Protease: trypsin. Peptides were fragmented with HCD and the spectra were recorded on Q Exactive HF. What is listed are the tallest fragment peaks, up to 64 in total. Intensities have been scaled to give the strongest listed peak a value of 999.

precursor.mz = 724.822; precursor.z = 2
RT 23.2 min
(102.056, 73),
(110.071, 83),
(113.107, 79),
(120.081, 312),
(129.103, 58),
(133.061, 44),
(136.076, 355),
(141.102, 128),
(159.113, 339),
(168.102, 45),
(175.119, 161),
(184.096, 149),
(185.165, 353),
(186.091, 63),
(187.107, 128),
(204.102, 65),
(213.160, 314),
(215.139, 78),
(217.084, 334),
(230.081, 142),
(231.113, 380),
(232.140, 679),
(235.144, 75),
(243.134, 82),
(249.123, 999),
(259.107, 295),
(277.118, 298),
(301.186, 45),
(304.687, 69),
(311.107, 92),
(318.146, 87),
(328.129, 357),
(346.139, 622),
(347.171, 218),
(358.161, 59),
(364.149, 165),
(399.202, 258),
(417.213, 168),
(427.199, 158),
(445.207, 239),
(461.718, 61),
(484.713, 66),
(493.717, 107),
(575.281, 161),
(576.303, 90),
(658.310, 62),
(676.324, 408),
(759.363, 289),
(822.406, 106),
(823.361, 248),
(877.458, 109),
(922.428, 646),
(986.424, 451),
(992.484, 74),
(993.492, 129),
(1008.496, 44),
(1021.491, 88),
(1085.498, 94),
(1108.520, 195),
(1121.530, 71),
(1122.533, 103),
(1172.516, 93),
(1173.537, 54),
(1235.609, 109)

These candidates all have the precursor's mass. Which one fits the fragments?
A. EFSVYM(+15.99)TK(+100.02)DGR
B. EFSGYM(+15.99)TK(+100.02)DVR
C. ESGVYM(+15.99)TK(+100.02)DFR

A, that is, EFSVYM(+15.99)TK(+100.02)DGR.

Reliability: near certain, 99%
Peak identities:
a1	102.056
immonium F	120.081
immonium Y	136.076
internal SV-CO	159.113
y1	175.119
internal SV	187.107
y2	232.140
a2	249.123
b2-H2O	259.107
b2	277.118
internal YM(+15.99)	311.107
b3-H2O	346.139
y3	347.171
b3	364.149
b4-H2O	445.207
y7-CH4SO^2	461.718
y7-H2O^2	484.713
y7^2	493.717
y4	575.281
y5-H2O	658.310
y5	676.324
y6-CH4SO	759.363
y6	823.361
y7-CH4SO	922.428
y7	986.424
y8-CH4SO	1021.491
y8	1085.498
y9-CH4SO	1108.520
y9	1172.516